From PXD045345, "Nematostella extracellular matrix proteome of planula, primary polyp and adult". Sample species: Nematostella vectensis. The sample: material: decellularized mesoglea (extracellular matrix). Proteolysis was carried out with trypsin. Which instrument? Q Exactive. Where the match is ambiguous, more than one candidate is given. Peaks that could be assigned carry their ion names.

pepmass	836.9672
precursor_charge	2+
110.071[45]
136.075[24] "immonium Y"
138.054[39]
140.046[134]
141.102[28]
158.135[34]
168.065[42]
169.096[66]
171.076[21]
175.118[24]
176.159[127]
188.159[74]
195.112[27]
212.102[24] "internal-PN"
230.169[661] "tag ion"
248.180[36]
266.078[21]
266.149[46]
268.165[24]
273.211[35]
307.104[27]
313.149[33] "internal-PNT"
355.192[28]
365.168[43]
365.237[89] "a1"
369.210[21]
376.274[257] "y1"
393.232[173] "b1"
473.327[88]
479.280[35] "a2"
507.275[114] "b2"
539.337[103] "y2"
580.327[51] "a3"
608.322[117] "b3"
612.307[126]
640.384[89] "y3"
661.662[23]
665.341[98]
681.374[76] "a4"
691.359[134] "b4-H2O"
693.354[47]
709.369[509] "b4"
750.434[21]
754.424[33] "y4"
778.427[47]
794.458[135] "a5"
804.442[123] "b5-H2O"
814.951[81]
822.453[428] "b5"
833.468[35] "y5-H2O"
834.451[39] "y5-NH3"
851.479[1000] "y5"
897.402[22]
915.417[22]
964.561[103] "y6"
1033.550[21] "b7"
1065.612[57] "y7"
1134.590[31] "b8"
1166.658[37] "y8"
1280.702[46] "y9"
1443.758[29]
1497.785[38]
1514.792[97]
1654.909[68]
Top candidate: [TMT6plex]-YNTTIPNTYK[TMT6plex]
Match probability: 99%
Theoretical neutral mass: 1671.9238 Da
Precursor error: -2.3 ppm
Explained intensity: 72%
Bonds covered: 9 of 9
Protein: Uncharacterized protein (NEMVEDRAFT_v1g243823, A7S9T2)
Observed mass: 1671.920 Da